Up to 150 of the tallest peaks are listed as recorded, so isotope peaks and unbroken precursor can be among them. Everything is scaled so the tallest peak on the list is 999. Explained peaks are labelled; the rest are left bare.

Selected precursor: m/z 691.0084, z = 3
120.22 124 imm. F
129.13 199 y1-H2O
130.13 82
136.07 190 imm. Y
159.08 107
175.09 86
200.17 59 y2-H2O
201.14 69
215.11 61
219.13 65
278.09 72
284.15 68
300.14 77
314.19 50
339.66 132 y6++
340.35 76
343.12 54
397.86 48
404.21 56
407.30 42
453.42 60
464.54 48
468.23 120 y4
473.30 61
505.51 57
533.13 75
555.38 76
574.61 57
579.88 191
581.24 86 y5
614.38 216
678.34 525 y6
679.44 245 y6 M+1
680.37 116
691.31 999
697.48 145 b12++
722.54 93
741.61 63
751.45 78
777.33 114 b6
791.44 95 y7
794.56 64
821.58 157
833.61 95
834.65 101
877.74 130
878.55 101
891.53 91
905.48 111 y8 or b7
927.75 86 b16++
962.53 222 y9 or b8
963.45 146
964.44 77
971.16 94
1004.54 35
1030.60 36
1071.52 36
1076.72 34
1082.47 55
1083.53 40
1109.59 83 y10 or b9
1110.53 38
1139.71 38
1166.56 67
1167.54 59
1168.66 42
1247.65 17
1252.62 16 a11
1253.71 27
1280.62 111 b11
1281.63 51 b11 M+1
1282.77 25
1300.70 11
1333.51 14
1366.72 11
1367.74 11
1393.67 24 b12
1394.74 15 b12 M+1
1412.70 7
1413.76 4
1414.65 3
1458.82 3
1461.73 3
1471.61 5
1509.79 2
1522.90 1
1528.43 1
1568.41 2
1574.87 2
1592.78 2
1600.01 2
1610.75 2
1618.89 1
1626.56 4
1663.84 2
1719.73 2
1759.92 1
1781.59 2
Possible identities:
1. IDRYTQQGFGNLPICM(+15.99)AK | confident, 99%
PTMs: oxidation on M16; Formula: C90H143N25O27S2; Theoretical neutral mass: 2070.0027 Da; Precursor mass error: +0.3 ppm; Bonds covered: 6 of 17; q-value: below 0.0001; Protein match: Monofunctional C1-tetrahydrofolate synthase, mitochondrial (Mthfd1l, Q3V3R1); Precursor neutral mass: 2070.003 Da; Residues the ladder does not order: I1-Q6, Q7-N11, C15-M16, A17-K18

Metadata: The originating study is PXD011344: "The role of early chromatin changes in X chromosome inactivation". The specimen is from Mus musculus. Experimental condition: strain: TX1072 female embryonic stem cell line or derived clone; material: embryonic stem cell nuclear extract; extract: anti-FLAG immunoprecipitation, on-bead digest. Proteins were digested with trypsin. Tandem mass spectra were obtained on Orbitrap Fusion by means of HCD fragmentation. MS2 resolution: low (0.5 m/z tolerance).